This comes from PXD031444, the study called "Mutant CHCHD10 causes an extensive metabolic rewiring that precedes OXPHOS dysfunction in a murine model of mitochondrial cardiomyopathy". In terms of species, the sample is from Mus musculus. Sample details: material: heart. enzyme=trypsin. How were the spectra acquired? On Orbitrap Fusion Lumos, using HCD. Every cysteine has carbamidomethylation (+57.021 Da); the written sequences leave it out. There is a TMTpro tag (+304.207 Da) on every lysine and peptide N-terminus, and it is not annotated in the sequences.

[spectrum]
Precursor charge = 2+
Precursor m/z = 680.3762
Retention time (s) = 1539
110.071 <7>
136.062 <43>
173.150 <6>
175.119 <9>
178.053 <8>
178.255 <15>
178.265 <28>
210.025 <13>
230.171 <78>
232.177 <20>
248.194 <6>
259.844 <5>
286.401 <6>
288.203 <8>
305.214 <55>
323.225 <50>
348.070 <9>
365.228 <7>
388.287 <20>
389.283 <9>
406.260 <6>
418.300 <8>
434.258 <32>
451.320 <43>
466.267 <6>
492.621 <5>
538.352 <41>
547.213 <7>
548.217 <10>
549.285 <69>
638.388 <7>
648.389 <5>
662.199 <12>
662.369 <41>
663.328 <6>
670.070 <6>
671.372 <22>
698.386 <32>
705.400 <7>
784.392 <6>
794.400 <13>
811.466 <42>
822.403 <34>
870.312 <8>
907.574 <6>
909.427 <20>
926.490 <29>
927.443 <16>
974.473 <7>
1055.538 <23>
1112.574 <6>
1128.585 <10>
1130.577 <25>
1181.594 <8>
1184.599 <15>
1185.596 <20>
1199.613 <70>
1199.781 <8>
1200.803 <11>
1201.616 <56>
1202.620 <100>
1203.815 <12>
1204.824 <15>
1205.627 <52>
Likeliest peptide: EDAMASK
Chance of being right: 80%
Neutral mass: 1358.738 Da
Explained peaks:
451.320,y1+
538.352,y2+
811.466,y5+
926.490,y6+
434.258,b1+
549.285,b2+
822.403,b5+
909.427,b6+
406.260,a1+
794.400,a5+
671.372,parent-H2O++
305.214,cleaved tag